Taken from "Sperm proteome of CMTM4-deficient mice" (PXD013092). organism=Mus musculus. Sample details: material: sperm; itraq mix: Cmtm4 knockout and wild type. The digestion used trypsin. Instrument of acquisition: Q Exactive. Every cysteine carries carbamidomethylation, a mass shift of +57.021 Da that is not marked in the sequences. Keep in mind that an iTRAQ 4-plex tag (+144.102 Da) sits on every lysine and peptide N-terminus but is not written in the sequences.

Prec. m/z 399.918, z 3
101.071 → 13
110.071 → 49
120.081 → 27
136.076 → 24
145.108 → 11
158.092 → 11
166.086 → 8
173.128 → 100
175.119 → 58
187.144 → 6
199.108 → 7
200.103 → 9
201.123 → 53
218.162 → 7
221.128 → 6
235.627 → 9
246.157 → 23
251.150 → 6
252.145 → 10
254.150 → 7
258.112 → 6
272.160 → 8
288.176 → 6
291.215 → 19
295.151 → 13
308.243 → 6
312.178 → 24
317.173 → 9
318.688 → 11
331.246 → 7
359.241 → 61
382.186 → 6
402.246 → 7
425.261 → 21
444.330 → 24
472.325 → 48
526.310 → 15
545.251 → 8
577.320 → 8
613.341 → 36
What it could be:
- TLLISTLHR | 99%
Molecular formula: C51[13C]3H96N15[15N]O14 | Theoretical neutral mass: 1196.7363 Da | Matched intensity: 72% | Bonds covered: 8 of 8 | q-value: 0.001 | Protein match: Prolow-density lipoprotein receptor-related protein 1 (Lrp1, Q91ZX7) | Location: 3267-3275
Matched peaks: 175.119 -> y1, 312.178 -> y2, 425.261 -> y3, 526.310 -> y4, 613.341 -> y5, 246.157 -> b1, 359.241 -> b2, 472.325 -> b3, 158.092 -> y1-NH3, 295.151 -> y2-NH3, 218.162 -> a1, 331.246 -> a2, 444.330 -> a3, 173.128 -> int(IS-CO), 201.123 -> int(IS), 251.150 -> int(LH), 110.071 -> Imm-H, 145.108 -> tag ion